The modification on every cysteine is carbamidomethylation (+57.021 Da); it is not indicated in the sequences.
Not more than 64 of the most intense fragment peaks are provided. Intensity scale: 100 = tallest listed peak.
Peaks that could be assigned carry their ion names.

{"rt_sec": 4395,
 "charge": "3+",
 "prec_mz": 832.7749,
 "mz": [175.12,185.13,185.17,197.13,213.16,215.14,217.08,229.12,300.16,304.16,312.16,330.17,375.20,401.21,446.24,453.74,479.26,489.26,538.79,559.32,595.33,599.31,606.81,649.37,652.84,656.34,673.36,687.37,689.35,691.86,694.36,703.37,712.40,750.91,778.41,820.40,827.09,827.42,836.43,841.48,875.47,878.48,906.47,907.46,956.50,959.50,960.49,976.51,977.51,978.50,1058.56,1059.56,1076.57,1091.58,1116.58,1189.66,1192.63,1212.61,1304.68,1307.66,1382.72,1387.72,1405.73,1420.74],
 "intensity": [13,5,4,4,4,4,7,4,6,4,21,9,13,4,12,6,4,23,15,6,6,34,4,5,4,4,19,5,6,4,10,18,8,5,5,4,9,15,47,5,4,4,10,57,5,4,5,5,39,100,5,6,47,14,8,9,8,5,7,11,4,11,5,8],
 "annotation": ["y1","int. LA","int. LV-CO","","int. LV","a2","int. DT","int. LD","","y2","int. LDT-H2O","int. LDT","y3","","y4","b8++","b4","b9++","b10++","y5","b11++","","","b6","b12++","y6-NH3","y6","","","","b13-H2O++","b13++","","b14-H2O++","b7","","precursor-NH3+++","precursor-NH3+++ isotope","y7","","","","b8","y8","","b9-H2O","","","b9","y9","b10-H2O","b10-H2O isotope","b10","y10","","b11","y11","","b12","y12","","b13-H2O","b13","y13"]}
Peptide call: ELVHGIEQAVLDTLAAYNLAAER (confidence 99%)
PTMs: none | Molecular formula: C110H178N30O36 | Bond coverage: 18 of 22 | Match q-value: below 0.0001 | Protein match: Octanoyltransferase (lipB, Q0KFE7) | Protein positions: 116-138 | Species: Cupriavidus necator | Precursor neutral mass: 2495.303 Da | Residues the ladder does not order: E1-H4, G5-I6

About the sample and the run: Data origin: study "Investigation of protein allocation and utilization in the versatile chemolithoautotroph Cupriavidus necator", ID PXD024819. Biological source: Cupriavidus necator H16. For digestion, trypsin was used. MS2 spectra: HCD, acquired on Q Exactive HF.